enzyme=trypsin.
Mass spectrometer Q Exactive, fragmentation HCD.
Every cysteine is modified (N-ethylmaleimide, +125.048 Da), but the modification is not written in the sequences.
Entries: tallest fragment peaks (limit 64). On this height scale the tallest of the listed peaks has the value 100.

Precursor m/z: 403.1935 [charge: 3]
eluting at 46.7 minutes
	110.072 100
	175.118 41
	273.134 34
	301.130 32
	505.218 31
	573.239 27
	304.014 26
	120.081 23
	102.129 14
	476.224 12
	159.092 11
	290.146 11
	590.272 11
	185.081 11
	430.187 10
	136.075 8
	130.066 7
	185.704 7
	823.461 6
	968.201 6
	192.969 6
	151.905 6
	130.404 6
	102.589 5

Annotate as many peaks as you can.
175.12 (y(1) +R) | 290.15 (y(2) +D) | 476.22 (y(3) +W) | 590.27 (y(4) +N) | 301.13 (b(2) +HY) | 505.22 (b(4) +FG) | 573.24 (y(4)-17) | 430.19 (b(3)-18) | 273.13 (a(2)) | 110.07 (immonium H) | 120.08 (immonium F) | 136.08 (immonium Y) | 159.09 (immonium W)

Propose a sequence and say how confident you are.
HYFGINWDR 99%

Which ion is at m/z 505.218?
The identity of the m/z 505.218 peak is b(4): the first 4 residues (HYFG), charge 1+.

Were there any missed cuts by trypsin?
Zero.

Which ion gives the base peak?
The ion observed at m/z 110.072 is immonium H. It represents the immonium ion of histidine.

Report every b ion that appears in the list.
b2 and b4.